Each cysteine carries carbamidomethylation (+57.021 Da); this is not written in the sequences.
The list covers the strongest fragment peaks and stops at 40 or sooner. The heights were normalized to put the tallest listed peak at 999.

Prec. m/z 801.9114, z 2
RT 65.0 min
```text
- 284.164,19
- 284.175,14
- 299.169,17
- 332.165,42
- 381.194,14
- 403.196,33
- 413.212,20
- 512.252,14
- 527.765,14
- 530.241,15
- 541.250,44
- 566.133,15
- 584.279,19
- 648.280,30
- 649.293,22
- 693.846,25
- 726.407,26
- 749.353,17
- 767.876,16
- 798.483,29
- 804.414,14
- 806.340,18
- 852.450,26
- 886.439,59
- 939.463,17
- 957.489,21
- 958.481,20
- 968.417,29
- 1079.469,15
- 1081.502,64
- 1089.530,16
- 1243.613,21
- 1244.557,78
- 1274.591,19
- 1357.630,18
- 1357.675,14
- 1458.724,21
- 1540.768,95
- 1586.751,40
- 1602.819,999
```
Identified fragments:
y6 798.483
b8 968.417
b9 +L 1081.502
b9++ 541.250
b10 +Y 1244.557
b11 +L 1357.630
p 1602.819
Peptide: GFREEADYLYLVK, probability 0.90
PTMs: none
Error: -0.4 ppm
Explained intensity: 62%
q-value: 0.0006
Species: Flavobacterium johnsoniae
Observed mass: 1601.808 Da

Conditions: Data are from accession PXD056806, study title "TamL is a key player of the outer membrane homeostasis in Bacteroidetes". The sample is from Flavobacterium johnsoniae. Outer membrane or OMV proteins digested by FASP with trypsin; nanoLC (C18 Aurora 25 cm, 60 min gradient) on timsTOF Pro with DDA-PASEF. Sample conditions: medium: CYE medium. enzyme=trypsin. Spectrometer: timsTOF Pro.